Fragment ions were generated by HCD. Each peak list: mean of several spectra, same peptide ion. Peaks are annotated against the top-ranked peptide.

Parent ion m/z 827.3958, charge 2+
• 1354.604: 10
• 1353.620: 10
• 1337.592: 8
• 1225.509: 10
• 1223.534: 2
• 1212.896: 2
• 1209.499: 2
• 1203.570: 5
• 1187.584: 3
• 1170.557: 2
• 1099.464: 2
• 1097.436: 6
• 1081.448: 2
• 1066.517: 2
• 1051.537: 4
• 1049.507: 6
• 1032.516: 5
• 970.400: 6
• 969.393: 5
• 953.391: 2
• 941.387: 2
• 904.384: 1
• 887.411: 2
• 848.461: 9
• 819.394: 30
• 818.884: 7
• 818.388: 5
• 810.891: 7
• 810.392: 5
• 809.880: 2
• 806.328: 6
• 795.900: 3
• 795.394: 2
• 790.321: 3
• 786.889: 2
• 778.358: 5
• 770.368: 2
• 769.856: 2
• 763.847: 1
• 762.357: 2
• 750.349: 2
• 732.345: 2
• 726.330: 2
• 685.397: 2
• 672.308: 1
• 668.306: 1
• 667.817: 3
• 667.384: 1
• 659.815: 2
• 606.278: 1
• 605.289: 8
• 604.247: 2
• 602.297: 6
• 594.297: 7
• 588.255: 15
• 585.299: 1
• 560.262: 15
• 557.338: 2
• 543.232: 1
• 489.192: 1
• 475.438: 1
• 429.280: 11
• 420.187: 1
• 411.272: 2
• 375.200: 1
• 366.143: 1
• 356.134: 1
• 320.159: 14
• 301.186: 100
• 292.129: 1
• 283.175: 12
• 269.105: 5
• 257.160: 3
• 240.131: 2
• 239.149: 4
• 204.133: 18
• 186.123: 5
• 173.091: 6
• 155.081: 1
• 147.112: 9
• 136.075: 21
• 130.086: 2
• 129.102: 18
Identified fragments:
mz,ion
147.112,y1 +K
204.133,y2 +G
301.186,y3 +P
429.280,y4 +K
557.338,y5 +Q
685.397,y6 +Q
848.461,y7 +Y
1187.584,y9 +HW[Oxidation]
594.297,y9++
667.817,y10++ +M[Oxidation]
320.159,b3 +VGY
604.247,b5 +M[Oxidation]H
806.328,b6 +W[Oxidation]
969.393,b7 +Y
1097.436,b8 +Q
1225.509,b9 +Q
130.086,y1-NH3
186.123,y2-H2O
283.175,y3-H2O
411.272,y4-H2O
1170.557,y9-NH3
668.306,b10-H2O++
129.102,a2
941.387,a7
795.394,prec-CH4SO++
818.388,prec-H2O++
818.884,prec-NH3++
155.081,PG internal
257.160,QK internal
292.129,YQ internal
366.143,W[Oxidation]Y internal
420.187,YQQ internal
136.075,immonium Y
795.900,prec-CH4SO++ isotope
970.400,b7 isotope
Match: VGYM[Oxidation]HW[Oxidation]YQQKPGK (fair, 70%); else VGYMH[Oxidation]W[Oxidation]YQQKPGK (speculative, 25%); else VGYM[Oxidation]H[Oxidation]WYQQKPGK (speculative, 5%)
Positional isomers that this scan does not fully resolve.